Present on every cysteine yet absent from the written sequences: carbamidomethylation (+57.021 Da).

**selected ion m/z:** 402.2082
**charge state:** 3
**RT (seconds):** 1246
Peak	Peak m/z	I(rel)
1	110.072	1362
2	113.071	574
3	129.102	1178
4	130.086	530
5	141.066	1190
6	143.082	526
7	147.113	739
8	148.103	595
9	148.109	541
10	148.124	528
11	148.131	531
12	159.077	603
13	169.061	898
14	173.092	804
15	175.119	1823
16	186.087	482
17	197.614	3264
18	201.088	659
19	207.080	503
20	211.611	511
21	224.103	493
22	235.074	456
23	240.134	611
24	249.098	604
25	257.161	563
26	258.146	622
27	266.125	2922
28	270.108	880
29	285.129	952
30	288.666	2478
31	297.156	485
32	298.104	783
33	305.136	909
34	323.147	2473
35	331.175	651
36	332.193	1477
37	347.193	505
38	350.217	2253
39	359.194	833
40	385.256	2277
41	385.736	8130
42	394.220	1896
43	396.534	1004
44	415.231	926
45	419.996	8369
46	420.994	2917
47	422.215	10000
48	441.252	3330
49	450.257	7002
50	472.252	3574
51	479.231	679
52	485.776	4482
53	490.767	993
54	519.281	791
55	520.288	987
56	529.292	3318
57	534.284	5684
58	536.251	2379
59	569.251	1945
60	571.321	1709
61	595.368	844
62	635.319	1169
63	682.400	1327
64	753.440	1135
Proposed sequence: M[Oxidation]SAEASARPLR, 0.99
Chemical formula: C48H85N17O17S; Monoisotopic mass: 1203.6030 Da; Backbone bonds with an ion: 7 of 10; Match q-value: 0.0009; Organism: Homo sapiens; Observed mass: 1203.603 Da; Order taken from the database: S6-R8, P9-L10
Fragment assignments: 175.119 y1; 207.080 a2; 235.074 b2; 350.217 y6++; 385.256 y3; 385.736 y7++; 396.534 precursor-NH3+++; 441.252 y8-H2O++; 450.257 y8++; 485.776 y9++; 520.288 y10-H2O++; 529.292 y10++; 595.368 y5-NH3; 682.400 y6-NH3; 753.440 y7-NH3

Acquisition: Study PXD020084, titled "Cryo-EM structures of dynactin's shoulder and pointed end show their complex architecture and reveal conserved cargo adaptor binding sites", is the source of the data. organism=Homo sapiens. Sample conditions: run type: fraction series; material: purified dynactin complex from brain; treatment: BS3 crosslinking; dose: 1.5 mM BS3; time: 2 hours crosslinking at 4 °C; extract: strong cation exchange crosslink enrichment; fraction: SCX fractions 18-19. The proteins had been digested by trypsin. Which instrument? Orbitrap Fusion Lumos.